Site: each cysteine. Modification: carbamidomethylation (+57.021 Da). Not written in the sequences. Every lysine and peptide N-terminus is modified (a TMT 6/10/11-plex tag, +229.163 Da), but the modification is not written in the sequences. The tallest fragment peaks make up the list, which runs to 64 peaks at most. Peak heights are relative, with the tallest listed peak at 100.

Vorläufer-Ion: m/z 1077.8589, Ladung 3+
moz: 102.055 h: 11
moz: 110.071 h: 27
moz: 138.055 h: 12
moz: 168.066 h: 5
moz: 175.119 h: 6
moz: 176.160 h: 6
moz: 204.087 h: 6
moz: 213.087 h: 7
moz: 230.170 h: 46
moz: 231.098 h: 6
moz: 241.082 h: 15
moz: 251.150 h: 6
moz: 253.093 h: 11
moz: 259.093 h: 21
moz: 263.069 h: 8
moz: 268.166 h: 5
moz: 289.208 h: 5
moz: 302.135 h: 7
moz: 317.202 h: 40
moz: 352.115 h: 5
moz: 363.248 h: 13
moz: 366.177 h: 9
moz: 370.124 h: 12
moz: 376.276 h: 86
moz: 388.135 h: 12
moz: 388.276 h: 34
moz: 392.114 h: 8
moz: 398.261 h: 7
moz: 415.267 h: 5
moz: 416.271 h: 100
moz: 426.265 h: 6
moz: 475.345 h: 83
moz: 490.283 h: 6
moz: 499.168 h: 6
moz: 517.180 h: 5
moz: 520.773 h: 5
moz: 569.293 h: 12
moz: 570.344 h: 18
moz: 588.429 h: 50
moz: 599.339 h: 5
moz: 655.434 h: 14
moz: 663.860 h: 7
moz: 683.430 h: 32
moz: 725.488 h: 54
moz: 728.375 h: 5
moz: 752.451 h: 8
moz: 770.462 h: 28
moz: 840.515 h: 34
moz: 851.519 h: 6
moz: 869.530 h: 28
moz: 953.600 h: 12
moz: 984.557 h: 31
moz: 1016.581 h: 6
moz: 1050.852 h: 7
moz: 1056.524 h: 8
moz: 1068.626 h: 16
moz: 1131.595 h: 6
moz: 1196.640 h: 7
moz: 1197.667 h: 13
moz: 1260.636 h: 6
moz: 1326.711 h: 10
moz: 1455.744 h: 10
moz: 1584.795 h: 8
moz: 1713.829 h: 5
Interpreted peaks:
y1 376.276
y2 475.345
y3 588.429
y4 725.488
y4^2+ 363.248
y5 840.515
y6 953.600
y7 1068.626
y8 1197.667
y8^2+ 599.339
y9 1326.711
y9^2+ 663.860
y10 1455.744
y10^2+ 728.375
y11 1584.795
y12 1713.829
b1 317.202
b2 416.271
b4 570.344
b5 683.430
b6 770.462
b7 869.530
b8 984.557
b9 1131.595
b10 1260.636
b2-H2O 398.261
b6-H2O 752.451
b7-H2O 851.519
b10-CH4SO 1196.640
a1 289.208
a2 388.276
a5 655.434
precursor-CH4SO^3+ 1056.524
EE-CO internal 231.098
EE-H2O internal 241.082
HL internal 251.150
DH internal 253.093
EE internal 259.093
DM(ox) internal 263.069
PGL internal 268.166
SVD internal 302.135
IDH internal 366.177
EEE-H2O internal 370.124
EEE internal 388.135
DM(ox)E internal 392.114
EEEE internal 517.180
PGLSVD internal 569.293
Imm-E 102.055
Imm-H 110.071
tag ion 230.170
Ranking:
- SVPGLSVDM(ox)EEEEEEEEDIDHLVK	confident
Mods: oxidation on M9
Elemental formula: C131[13C]8H221N29[15N]2O54S
Monoisotopic mass: 3230.5430 Da
Cleavages seen: 21 of 23
Protein match: Synaptotagmin-like protein 4 (Sytl4, A0A8I5ZMC6)
Taxon: Rattus norvegicus
Observed mass: 3230.555 Da

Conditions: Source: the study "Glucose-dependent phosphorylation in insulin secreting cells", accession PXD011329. Sample species: Rattus norvegicus. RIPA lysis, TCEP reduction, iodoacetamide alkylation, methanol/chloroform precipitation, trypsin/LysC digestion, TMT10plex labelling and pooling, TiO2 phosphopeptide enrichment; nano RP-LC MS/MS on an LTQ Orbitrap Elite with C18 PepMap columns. Sample details: strain: INS-1E; material: cell lysate; medium: Krebs-Ringer bicarbonate HEPES buffer; extract: TiO2 phosphopeptide-enriched; multiplexed conditions: high glucose 16.7 mM and low glucose 2.5 mM at 5, 30 and 60 min. The protein sample was treated with trypsin for digestion. Instrument: LTQ Orbitrap Elite.